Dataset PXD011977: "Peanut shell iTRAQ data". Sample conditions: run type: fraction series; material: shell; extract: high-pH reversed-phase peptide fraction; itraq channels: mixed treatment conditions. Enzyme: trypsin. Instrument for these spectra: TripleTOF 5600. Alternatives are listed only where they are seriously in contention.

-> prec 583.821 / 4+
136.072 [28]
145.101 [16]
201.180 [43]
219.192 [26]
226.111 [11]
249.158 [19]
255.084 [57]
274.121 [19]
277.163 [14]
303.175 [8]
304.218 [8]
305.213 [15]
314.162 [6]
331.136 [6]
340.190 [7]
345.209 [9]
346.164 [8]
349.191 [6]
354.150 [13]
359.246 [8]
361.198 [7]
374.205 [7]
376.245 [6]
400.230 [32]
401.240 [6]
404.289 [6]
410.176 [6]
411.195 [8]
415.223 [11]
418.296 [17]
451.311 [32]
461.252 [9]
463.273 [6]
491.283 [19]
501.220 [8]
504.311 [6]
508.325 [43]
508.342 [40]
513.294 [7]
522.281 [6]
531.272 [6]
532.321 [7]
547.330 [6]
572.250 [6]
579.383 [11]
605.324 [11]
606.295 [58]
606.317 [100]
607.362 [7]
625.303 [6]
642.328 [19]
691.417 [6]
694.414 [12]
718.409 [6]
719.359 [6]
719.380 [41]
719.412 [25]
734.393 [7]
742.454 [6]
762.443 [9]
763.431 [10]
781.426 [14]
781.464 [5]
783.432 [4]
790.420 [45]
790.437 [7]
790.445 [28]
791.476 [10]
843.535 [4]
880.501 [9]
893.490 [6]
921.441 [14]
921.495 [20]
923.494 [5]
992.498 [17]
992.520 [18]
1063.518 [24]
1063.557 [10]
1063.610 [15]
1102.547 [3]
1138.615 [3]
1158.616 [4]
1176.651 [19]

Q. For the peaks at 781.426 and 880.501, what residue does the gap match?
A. The gap equals 99.075 and corresponds to valine (V), which has a residue mass of 99.068.

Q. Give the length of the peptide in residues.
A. Residues: 16.

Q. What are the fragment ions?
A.
* 606.317 = b2
* 508.342 = y2
* 451.311 = y1
* 719.412 = b3
* 921.495 = b5
* 1176.651 = b8
* 274.121 = int. AMA
* 491.283 = b1
* 992.520 = b6
* 305.213 = whole tag
* 781.426 = y5
* 694.414 = y4
* 579.383 = y3
* 1063.557 = b7
* 763.431 = y5-H2O
* 880.501 = y6
* 762.443 = a4
* 790.437 = b4
* 893.490 = a5
* 691.417 = a3
* 1158.616 = b8-H2O

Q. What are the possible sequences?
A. [+304.2054]-WDIAMAAIYLVSDAGK[+304.2054]
Reliability: secure

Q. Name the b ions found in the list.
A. b1, b2, b3, b4, b5, b6, b7 and b8.